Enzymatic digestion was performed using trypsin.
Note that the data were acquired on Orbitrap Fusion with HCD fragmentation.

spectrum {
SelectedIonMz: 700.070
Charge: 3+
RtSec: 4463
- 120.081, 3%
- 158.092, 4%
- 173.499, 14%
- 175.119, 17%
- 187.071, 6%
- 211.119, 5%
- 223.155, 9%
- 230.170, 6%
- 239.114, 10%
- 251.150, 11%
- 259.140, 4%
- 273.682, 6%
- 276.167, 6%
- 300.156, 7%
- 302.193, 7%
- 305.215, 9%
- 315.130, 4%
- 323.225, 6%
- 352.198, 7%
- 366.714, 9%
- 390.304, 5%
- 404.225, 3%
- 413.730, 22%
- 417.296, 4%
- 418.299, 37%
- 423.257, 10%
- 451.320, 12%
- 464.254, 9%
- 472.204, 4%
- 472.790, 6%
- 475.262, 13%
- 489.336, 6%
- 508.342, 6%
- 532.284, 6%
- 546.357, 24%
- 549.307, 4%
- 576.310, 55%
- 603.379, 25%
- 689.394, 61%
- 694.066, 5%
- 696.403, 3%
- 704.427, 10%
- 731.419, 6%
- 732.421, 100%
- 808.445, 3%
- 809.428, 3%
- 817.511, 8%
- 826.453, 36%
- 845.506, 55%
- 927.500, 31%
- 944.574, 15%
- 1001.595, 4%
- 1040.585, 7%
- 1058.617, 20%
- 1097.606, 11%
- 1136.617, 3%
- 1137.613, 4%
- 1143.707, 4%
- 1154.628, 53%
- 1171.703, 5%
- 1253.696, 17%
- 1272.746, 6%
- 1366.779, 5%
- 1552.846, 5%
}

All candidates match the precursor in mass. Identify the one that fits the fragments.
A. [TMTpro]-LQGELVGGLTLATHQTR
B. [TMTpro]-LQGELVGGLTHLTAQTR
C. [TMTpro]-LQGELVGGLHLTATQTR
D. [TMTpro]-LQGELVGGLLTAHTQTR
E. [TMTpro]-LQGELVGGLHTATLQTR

B
Per candidate, the matched b and y ions number 24 for A, 27 for B, 22 for C, 21 for D and 22 for E.

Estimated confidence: almost certain, 99%
Matched peaks: 158.09 is y1-NH3+ | 175.12 is y1+ | 187.07 is internal GE | 211.12 is internal TH-CO | 223.16 is internal HL-CO | 239.11 is internal TH | 251.15 is internal HL | 259.14 is y2-NH3+ | 276.17 is y2+ | 300.16 is internal GEL | 305.22 is tag ion | 315.13 is internal QGE | 352.20 is internal LTH | 390.30 is a1+ | 404.23 is y3+ | 413.73 is y7++ | 418.30 is b1+ | 464.25 is y8++ | 475.26 is y4+ | 546.36 is b2+ | 549.31 is y10++ | 576.31 is y5+ | 603.38 is b3+ | 689.39 is y6+ | 694.07 is p-H2O+++ | 696.40 is b11-H2O++ | 704.43 is a4+ | 732.42 is b4+ | 808.45 is y7-H2O+ | 809.43 is y7-NH3+ | 817.51 is a5+ | 826.45 is y7+ | 845.51 is b5+ | 927.50 is y8+ | 944.57 is b6+ | 1001.60 is b7+ | 1040.59 is y9+ | 1058.62 is b8+ | 1097.61 is y10+ | 1136.62 is y11-H2O+ | 1137.61 is y11-H2O+ isotope | 1143.71 is a9+ | 1154.63 is y11+ | 1171.70 is b9+ | 1253.70 is y12+ | 1272.75 is b10+ | 1366.78 is y13+ | 1552.85 is y15+